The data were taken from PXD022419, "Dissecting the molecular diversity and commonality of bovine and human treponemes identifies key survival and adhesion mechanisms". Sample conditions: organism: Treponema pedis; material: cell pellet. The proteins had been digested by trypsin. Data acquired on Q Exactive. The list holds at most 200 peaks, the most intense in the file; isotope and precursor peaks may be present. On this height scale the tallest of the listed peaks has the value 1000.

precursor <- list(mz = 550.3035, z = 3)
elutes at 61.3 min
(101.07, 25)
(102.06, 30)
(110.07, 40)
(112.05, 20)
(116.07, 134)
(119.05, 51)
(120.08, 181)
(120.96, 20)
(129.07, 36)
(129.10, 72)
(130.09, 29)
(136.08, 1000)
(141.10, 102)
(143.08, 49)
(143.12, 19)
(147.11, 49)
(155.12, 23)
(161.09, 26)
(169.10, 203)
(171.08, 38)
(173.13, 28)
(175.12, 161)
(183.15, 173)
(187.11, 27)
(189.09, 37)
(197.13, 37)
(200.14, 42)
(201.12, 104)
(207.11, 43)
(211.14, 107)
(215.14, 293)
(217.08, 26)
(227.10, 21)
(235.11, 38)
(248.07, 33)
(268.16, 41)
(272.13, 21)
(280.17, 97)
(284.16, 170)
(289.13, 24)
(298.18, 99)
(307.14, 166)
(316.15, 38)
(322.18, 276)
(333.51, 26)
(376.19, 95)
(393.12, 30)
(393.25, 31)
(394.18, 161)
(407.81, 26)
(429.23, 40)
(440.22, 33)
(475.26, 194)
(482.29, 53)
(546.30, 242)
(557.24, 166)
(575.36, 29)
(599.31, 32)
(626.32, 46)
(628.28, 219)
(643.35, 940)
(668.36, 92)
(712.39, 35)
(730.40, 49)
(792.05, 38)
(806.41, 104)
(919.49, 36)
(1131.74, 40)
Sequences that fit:
- STLLTDVLYPAVSNR - 0.99
Mods: none
Formula: C73H121N19O24
Calculated monoisotopic mass: 1647.8832 Da
Share of listed intensity explained: 61%
Source protein: UvrABC system protein A (uvrA, S5ZP57)
Position in protein: 661-675
Precursor neutral mass: 1647.889 Da
Residues the ladder does not order: S1-T2, L3-V7, S13-N14
Fragment ions: 136.08 = immonium Y, 643.35 = y6, 215.14 = internal-TL, 322.18 = y6^2+, 546.30 = y5, 169.10 = internal-PA, 475.26 = y4, 284.16 = b3-H2O, 175.12 = y1, 806.41 = y7, 141.10 = internal-PA-CO, 376.19 = y3, 730.40 = b7, 626.32 = y6-NH3, 268.16 = internal-PAV, 429.23 = internal-LTDV, 316.15 = internal-TDV, 171.08 = b2-H2O, 189.09 = b2, 197.13 = internal-TL-H2O, 919.49 = y8, 712.39 = b7-H2O, 187.11 = internal-VS, 161.09 = a2, 217.08 = internal-TD, 272.13 = y2-NH3